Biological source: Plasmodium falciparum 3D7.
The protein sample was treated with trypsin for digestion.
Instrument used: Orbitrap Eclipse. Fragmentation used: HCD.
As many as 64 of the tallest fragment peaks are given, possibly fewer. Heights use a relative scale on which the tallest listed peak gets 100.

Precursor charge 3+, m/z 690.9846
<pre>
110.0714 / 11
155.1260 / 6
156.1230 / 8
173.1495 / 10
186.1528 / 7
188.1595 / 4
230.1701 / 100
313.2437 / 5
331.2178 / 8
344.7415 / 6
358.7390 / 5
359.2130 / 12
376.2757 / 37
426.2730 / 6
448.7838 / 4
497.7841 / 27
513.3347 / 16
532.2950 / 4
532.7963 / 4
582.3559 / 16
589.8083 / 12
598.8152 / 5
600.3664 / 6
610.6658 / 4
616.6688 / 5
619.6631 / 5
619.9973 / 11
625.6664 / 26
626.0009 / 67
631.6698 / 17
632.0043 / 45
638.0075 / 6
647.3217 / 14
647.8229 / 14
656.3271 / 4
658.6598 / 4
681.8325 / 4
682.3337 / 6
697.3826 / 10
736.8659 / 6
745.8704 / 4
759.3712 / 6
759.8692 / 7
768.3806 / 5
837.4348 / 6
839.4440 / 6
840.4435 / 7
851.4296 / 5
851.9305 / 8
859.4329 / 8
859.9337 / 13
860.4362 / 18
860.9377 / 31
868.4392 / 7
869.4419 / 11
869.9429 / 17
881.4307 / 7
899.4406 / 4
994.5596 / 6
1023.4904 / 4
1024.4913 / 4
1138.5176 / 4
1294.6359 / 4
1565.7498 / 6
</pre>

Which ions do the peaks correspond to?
{"376.2757": "y1 +K[TMT6plex]", "513.3347": "y2 +H", "359.2130": "b1 +[TMT6plex]-E", "358.7390": "b2++ +K[TMT6plex]", "994.5596": "b4 +YD", "497.7841": "b4++", "582.3559": "y3-H3PO4", "697.3826": "y4-H3PO4", "532.2950": "b5-H3PO4++", "589.8083": "b6-H3PO4++", "647.3217": "b7-H3PO4++", "331.2178": "a1", "110.0714": "immonium H", "230.1701": "tag ion", "532.7963": "b5-H3PO4++ 13C", "647.8229": "b7-H3PO4++ 13C"}

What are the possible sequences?
  [TMT6plex]-EK[TMT6plex]YDS[Phospho]DDS[Phospho]HK[TMT6plex], probability 99%

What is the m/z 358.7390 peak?
mz=358.7390; ion=b2++; description=the first 2 residues (EK), charge 2+

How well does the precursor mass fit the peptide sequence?
Using the theoretical m/z of 690.9845, one obtains an error of +0.1 ppm.